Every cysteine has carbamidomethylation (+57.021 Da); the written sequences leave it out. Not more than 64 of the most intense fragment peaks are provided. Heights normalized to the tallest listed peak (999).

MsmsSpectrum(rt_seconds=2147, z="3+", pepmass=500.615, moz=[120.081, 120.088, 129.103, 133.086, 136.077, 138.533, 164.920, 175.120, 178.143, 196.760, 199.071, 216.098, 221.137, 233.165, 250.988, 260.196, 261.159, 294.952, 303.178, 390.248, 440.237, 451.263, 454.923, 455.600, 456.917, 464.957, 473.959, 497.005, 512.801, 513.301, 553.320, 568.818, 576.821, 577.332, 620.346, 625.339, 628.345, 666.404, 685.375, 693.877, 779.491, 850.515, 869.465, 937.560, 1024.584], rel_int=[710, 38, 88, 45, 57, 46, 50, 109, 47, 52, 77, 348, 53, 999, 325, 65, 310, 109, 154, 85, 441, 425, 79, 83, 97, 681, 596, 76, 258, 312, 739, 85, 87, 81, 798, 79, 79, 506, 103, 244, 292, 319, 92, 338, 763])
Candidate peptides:
1) IFSQSSALILHQR [0.99]
Calculated mass: 1498.8256 Da
Share of listed intensity explained: 69%
Protein: Zinc finger protein 396 (ZNF396, Q96N95)
Protein positions: 259-271
Order taken from the database: none
Fragment ions: 175.120 [y1 +R], 303.178 [y2 +Q], 440.237 [y3 +H], 553.320 [y4 +L], 666.404 [y5 +I], 779.491 [y6 +L], 390.248 [y6++], 850.515 [y7 +A], 937.560 [y8 +S], 1024.584 [y9 +S], 512.801 [y9++], 576.821 [y10++ +Q], 620.346 [y11++ +S], 693.877 [y12++ +F], 261.159 [b2 +IF], 685.375 [y12-NH3++], 233.165 [a2], 216.098 [internal-SQ], 120.081 [immonium F], 513.301 [y9++ iso1]

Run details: The analysed material came from Homo sapiens. Protein cleavage by trypsin. Fragmentation mode: HCD.